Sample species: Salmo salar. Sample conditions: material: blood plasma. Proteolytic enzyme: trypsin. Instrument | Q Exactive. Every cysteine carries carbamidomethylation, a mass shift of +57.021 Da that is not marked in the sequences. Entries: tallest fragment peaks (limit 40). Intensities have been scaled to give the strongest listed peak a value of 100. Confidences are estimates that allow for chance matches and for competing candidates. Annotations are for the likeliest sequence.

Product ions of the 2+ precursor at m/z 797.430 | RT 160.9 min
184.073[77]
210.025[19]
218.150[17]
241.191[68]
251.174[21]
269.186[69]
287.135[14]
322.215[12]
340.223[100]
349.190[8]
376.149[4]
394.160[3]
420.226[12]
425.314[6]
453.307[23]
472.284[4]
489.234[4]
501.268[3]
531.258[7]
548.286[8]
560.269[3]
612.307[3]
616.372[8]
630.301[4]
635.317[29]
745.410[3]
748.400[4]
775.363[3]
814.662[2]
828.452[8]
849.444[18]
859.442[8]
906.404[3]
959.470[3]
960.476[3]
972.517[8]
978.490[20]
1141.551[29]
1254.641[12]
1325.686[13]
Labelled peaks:
mz,ion
218.15,y2
349.19,y3
420.23,y4
548.29,y5
635.32,y6
748.40,y7
849.44,y8
978.49,y9
1141.55,y10
1254.64,y11
1325.69,y12
269.19,b2
340.22,b3
453.31,b4
616.37,b5
745.41,b6
531.26,y5-NH3
960.48,y9-H2O
251.17,b2-H2O
322.22,b3-H2O
828.45,b7-H2O
241.19,a2
425.31,a4
287.14,internal-SQA
376.15,internal-YET-H2O
394.16,internal-YET
Peptide matches: {"(+42.01)-LLALYETISQAMKA": "high, 85%", "anything else": "very low, 15%"}
Mods: acetylation on the N-terminus | Calculated mass: 1592.8484 Da | Explained intensity: 78% | Bonds covered: 11 of 13 | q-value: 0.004 | Precursor neutral mass: 1592.845 Da